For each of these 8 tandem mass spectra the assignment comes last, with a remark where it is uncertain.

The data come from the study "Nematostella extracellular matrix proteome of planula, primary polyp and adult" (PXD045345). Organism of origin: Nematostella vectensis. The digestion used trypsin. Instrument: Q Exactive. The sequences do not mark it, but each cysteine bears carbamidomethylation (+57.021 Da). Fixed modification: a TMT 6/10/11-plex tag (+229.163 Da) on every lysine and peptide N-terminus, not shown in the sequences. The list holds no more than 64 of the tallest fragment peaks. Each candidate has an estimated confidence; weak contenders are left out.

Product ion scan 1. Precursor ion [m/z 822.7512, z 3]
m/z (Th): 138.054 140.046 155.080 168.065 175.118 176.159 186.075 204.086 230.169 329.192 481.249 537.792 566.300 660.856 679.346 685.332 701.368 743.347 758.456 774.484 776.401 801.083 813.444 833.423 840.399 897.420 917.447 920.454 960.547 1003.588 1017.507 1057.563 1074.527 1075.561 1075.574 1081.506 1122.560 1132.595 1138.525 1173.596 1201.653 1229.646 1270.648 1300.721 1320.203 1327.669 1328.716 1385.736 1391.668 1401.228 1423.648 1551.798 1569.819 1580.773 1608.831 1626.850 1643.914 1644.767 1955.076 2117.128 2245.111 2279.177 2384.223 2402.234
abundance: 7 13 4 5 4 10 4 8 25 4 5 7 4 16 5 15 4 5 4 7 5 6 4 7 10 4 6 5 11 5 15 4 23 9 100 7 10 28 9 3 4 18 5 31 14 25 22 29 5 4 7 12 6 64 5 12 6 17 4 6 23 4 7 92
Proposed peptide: no reliable match

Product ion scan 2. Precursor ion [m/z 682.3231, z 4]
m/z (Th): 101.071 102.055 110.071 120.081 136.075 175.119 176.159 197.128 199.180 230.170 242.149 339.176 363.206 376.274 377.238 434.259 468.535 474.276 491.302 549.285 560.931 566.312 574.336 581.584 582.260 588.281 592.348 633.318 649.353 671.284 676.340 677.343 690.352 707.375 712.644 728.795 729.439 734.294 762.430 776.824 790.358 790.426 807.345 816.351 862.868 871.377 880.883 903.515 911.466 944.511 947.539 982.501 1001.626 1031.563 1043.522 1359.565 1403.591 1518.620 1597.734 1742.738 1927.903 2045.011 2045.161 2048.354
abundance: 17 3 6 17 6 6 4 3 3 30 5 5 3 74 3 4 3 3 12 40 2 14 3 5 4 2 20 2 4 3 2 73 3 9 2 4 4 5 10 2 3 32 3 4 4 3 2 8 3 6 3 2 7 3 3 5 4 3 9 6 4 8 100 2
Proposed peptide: FGDQILQIDGENM[Oxidation]AGFDTDK, carrying a calcium ion in place of two protons (+37.947 Da) at an undetermined site, good, 90%
Fragment matches: Q immonium = 101.071, F immonium = 120.081, whole tag = 230.170, internal QI = 242.149, y1 = 376.274, b1 = 377.238, b2 = 434.259, y2-NH3 = 474.276, y2 = 491.302, b3 = 549.285, y3-H2O = 574.336, y3 = 592.348, a4 = 649.353, b4 = 677.343, y4-NH3 = 690.352, y4 = 707.375, y11++ = 734.294, a5 = 762.430, b5 = 790.426, b6 = 903.515, y6 = 911.466, y7 = 982.501, b7 = 1031.563, y11-CH4SO = 1403.591, y12-CH4SO = 1518.620, b12 = 1597.734

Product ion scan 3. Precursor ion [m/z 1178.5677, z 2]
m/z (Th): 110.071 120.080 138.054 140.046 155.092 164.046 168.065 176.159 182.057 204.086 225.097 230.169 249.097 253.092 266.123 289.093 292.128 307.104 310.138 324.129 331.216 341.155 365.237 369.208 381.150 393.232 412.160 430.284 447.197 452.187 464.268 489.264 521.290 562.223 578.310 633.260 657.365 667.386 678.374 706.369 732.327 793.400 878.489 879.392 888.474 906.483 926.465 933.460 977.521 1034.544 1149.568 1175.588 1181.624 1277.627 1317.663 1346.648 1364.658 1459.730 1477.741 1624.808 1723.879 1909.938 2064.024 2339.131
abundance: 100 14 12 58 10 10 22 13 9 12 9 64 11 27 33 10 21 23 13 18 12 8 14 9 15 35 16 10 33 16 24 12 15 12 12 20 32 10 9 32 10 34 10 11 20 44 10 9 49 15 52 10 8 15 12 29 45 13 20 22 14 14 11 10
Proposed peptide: YAGGQSLAGDQSLFVAN[Deamidated]HQY, firm, 99%
Formula: C102[13C]4H155N26[15N]O34; Error: -5.3 ppm; Share of listed intensity explained: 72%
Fragment matches: H immonium = 110.071, F immonium = 120.080, internal N[Deamidated]H-CO = 225.097, whole tag = 230.169, internal N[Deamidated]H = 253.092, internal HQ = 266.123, y2-H2O = 292.128, y2 = 310.138, internal AN[Deamidated]H = 324.129, a1 = 365.237, internal N[Deamidated]HQ = 381.150, b1 = 393.232, y3 = 447.197, internal AN[Deamidated]HQ = 452.187, b2 = 464.268, b3 = 521.290, y4 = 562.223, b4 = 578.310, y5 = 633.260, a5 = 678.374, b5 = 706.369, y6 = 732.327, b6 = 793.400, a7 = 878.489, y7 = 879.392, b7-H2O = 888.474, b7 = 906.483, b8 = 977.521, b9 = 1034.544, b10 = 1149.568, b11 = 1277.627, b12-H2O = 1346.648, b12 = 1364.658, b13-H2O = 1459.730, b13 = 1477.741, b14 = 1624.808, b15 = 1723.879, b17 = 1909.938

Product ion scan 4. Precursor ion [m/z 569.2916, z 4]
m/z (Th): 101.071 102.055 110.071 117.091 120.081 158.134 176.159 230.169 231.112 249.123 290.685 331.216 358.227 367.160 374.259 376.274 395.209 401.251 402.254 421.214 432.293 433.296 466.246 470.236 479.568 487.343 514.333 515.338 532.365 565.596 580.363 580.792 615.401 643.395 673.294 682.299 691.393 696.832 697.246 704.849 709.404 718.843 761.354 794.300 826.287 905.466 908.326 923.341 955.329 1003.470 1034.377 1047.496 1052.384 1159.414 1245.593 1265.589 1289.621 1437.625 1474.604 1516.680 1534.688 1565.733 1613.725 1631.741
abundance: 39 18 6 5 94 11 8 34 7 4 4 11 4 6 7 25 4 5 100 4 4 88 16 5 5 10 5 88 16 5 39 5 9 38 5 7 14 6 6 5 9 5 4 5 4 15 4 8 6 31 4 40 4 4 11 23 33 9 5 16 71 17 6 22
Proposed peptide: TALQPPGDIEFEEFGK with a potassium ion in place of a proton (+37.956 Da); the site is not settled, good, 90%
Fragment matches: Q immonium = 101.071, E immonium = 102.055, F immonium = 120.081, whole tag = 230.169, y3++ = 290.685, b1 = 331.216, a2 = 374.259, y1 = 376.274, b2 = 402.254, y2 = 433.296, a3 = 487.343, b3 = 515.338, y3 = 580.363, a4 = 615.401, b4 = 643.395, y9-NH3++ = 682.299, y4-H2O = 691.393, y4 = 709.404, b8 = 1047.496, b10 = 1289.621, y11-H2O = 1516.680, y11 = 1534.688, b12 = 1565.733, y12-H2O = 1613.725, y12 = 1631.741

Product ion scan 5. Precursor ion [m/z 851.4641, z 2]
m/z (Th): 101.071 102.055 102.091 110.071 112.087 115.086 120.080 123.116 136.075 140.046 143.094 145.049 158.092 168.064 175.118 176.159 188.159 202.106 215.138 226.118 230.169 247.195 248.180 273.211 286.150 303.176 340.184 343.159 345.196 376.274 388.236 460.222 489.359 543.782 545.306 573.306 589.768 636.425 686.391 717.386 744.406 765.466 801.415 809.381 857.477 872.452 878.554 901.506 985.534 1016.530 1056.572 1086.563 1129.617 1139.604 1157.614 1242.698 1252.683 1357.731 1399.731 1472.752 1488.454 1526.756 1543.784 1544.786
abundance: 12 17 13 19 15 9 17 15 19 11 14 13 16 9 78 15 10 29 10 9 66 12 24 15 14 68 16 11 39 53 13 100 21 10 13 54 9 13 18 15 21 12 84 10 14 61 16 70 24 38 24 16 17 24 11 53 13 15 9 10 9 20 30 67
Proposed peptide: DDLIDALATLQ[Deamidated]QR, firm, 98%
Formula: C70[13C]4H125N18[15N]O26; Error: -0.7 ppm; Share of listed intensity explained: 59%
Fragment matches: Q immonium = 101.071, R-NH3 immonium = 112.087, y1-NH3 = 158.092, y1 = 175.118, internal TL = 215.138, whole tag = 230.169, y2-NH3 = 286.150, y2 = 303.176, b1 = 345.196, b2 = 460.222, y4 = 545.306, b3 = 573.306, b4 = 686.391, y6 = 717.386, b5 = 801.415, b6 = 872.452, y8 = 901.506, b7 = 985.534, y9 = 1016.530, b8 = 1056.572, y10 = 1129.617, b9-H2O = 1139.604, b9 = 1157.614, y11 = 1242.698, b10-H2O = 1252.683, y12 = 1357.731

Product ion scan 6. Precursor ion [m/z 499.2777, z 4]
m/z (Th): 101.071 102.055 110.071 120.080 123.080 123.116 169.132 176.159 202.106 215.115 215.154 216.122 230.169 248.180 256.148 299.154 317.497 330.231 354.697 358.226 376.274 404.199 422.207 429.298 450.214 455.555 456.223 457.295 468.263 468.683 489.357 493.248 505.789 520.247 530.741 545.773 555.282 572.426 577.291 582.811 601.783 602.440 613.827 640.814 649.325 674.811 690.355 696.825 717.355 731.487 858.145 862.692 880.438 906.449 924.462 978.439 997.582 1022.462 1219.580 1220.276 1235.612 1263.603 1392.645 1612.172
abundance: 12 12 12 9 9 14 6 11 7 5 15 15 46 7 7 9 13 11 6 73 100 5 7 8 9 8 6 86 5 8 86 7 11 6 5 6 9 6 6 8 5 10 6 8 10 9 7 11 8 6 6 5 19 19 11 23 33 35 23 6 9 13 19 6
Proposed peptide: QVPVDTDLQEIIK, carrying a calcium ion in place of two protons (+37.947 Da) at an undetermined site, good, 90%
Fragment matches: Q immonium = 101.071, E immonium = 102.055, whole tag = 230.169, a1 = 330.231, b1 = 358.226, y1 = 376.274, a2 = 429.298, b2 = 457.295, y2 = 489.357, y3 = 602.440, y8++ = 613.827, y4 = 731.487, b7 = 1022.462, a9 = 1235.612, b9 = 1263.603, b10 = 1392.645

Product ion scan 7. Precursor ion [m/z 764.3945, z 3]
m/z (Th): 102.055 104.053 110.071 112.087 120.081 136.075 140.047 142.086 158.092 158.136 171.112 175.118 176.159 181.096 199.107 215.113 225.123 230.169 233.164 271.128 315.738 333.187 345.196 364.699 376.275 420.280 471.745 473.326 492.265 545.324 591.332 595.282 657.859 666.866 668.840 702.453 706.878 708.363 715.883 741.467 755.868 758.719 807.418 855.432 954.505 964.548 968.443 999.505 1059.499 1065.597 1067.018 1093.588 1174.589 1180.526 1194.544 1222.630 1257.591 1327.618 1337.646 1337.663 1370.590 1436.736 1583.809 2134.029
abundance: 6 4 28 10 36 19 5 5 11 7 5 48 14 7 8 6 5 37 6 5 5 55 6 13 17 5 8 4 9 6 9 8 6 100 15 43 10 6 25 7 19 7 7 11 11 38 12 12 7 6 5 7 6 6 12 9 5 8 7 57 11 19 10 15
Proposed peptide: KDFDEQ[Deamidated]DVFLFDTGR, good, 95%
Formula: C98[13C]8H157N21[15N]2O33; Error: +4.1 ppm; Share of listed intensity explained: 48%
Fragment matches: E immonium = 102.055, R-NH3 immonium = 112.087, F immonium = 120.081, y1-NH3 = 158.092, y1 = 175.118, y2-NH3 = 215.113, whole tag = 230.169, y3 = 333.187, y5 = 595.282, b2 = 702.453, y6 = 708.363, p-NH3+++ = 758.719, y7 = 855.432, y8 = 954.505, b4 = 964.548, a5 = 1065.597, b5 = 1093.588, b6 = 1222.630, y11 = 1327.618, b7 = 1337.663, b8 = 1436.736, b9 = 1583.809

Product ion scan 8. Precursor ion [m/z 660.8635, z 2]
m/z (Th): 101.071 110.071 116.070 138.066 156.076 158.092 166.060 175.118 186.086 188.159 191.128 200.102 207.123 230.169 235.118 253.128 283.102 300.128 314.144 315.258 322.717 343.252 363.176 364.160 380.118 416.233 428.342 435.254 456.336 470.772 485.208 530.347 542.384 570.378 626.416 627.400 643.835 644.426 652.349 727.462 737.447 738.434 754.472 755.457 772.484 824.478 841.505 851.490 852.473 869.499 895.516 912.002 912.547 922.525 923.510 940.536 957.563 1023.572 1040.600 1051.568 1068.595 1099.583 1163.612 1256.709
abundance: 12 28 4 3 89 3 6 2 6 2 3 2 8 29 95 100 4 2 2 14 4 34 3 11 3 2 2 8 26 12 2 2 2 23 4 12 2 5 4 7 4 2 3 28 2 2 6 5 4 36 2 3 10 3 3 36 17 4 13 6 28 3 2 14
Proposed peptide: IINGQNAQPH, firm, 99%
Formula: C54[13C]4H94N17[15N]O17; Error: -1.8 ppm; Share of listed intensity explained: 85%
Fragment matches: Q immonium = 101.071, H immonium = 110.071, y1-H2O = 138.066, y1 = 156.076, internal GQ-CO = 158.092, internal GQ = 186.086, internal AQ = 200.102, whole tag = 230.169, y2-H2O = 235.118, y2 = 253.128, internal NGQ = 300.128, internal QNA = 314.144, a1 = 315.258, b1 = 343.252, y3-H2O = 363.176, y3-NH3 = 364.160, a2 = 428.342, b2 = 456.336, a3 = 542.384, b3 = 570.378, b4 = 627.400, p-NH3++ = 652.349, a5 = 727.462, b5-H2O = 737.447, b5-NH3 = 738.434, b5 = 755.457, a6 = 841.505, b6-H2O = 851.490, b6-NH3 = 852.473, b6 = 869.499, a7 = 912.547, b7-H2O = 922.525, b7-NH3 = 923.510, b7 = 940.536, a8 = 1040.600, b8-NH3 = 1051.568, b8 = 1068.595